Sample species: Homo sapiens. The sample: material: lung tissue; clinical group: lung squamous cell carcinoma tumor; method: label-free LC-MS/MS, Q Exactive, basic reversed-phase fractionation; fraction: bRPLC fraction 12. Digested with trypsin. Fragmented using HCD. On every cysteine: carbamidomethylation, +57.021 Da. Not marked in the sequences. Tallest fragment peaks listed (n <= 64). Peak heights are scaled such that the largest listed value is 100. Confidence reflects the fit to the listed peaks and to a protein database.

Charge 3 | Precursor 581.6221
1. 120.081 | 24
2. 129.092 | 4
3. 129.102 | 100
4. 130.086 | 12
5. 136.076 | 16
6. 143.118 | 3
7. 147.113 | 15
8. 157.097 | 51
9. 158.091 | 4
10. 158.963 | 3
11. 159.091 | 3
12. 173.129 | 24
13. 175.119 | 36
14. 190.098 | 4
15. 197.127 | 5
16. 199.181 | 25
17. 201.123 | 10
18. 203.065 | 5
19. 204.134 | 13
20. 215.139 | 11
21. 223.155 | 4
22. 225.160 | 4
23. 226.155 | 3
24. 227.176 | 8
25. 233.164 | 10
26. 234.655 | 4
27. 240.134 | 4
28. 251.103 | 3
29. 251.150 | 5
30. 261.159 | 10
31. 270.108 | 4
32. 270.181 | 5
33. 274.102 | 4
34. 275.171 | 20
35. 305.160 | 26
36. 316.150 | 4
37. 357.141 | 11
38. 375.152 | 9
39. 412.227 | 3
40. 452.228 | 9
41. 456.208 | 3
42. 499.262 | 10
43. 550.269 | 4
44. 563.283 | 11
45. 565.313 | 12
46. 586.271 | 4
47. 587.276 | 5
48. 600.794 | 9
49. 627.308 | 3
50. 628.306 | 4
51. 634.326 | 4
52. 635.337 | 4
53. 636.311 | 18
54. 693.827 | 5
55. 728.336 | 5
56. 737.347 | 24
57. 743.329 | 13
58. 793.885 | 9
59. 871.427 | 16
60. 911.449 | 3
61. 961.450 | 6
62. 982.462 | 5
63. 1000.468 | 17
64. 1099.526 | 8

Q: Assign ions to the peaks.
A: 129.102 is a(1), 157.097 is b(1), 737.347 is y(14)++, 173.129 is internal LS-CO, 275.171 is y(3), 636.311 is y(12)++, 1000.468 is y(9), 871.427 is y(8), 147.113 is y(1), 743.329 is y(7), 204.134 is y(2), 130.086 is y(1)-NH3, 201.123 is internal LS, 499.262 is y(5), 375.152 is internal SDAT, 793.885 is y(15)++, 600.794 is y(11)++, 1099.526 is y(10), 982.462 is y(9)-H2O, 728.336 is y(14)-H2O++, 270.181 is b(2), 693.827 is y(13)++, 203.065 is internal SD, 274.102 is internal SDA, 550.269 is y(10)++, 316.150 is internal LSD, 628.306 is y(6), 627.308 is y(12)-H2O++, 412.227 is y(4)

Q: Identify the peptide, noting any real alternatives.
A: [Carbamyl]-LLSDATVEKDESHAGK
Probability correct: 99%

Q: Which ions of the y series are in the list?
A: y1, y2, y3, y4, y5, y6, y7, y8, y9, y10, y11, y12, y13, y14 and y15.

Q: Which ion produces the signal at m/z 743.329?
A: It is y(7) at m/z 743.329: the last 7 residues (DESHAGK), charge 1+.